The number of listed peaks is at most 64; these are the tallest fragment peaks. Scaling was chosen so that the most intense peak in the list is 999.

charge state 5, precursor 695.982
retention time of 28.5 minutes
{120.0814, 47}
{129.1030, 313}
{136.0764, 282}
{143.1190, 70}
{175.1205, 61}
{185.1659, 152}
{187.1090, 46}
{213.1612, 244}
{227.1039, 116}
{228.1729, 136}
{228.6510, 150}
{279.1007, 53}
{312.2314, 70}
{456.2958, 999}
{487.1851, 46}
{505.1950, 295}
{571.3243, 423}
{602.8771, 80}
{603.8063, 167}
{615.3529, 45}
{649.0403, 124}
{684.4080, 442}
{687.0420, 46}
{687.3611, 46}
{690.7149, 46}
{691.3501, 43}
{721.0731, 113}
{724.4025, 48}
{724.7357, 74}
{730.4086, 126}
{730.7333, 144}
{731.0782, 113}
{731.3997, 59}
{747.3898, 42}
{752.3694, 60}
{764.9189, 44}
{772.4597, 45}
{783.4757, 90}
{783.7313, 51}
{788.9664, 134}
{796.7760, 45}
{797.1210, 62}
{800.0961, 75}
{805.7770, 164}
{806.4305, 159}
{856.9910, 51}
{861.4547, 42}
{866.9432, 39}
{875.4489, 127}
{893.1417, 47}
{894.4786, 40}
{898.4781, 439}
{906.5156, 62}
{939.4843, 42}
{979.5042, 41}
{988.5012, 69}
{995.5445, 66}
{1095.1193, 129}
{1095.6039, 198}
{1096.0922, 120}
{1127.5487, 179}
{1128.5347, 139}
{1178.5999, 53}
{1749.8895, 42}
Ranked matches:
  VLVKPPTAELRPNQKDSDSLPEYDVLDPALR | 0.90
Matched intensity: 58%; Backbone bonds with an ion: 11 of 30; Observed mass: 3474.874 Da; Order not fixed by the main ion series: V1-L2, K4-R11, P12-Q14, K15-L20, P21-E22, Y23-D24, P28-L30
Interpreted peaks: 136.0764 immonium Y; 175.1205 y1; 185.1659 a2; 213.1612 b2; 227.1039 internal PE; 228.1729 internal VK; 228.6510 y4(2+); 279.1007 internal YD; 312.2314 b3; 456.2958 y4; 505.1950 internal PEYD; 571.3243 y5; 602.8771 b11(2+); 684.4080 y6; 730.4086 b20(3+); 772.4597 b14(2+); 783.4757 y7; 805.7770 b22(3+); 898.4781 b24(3+); 1095.1193 b20(2+); 1127.5487 y20-18(2+)

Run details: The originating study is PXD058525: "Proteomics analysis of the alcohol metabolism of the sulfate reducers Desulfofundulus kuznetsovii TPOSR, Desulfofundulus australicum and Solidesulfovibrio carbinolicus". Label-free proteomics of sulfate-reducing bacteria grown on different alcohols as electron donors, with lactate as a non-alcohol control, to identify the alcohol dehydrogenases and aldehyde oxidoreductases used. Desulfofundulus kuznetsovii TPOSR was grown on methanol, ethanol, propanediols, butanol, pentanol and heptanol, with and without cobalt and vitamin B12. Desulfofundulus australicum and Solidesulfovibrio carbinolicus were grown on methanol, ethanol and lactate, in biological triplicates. Experimental condition: material: cells; genotype: wild type; treatment: electron donor: ethanol; dose: 20 mM; medium: sulfate basal medium with cobalt and vitamin B12; time: mid-exponential phase. Peptides were generated by digestion with trypsin. Instrument and fragmentation method: Orbitrap Exploris 480, HCD.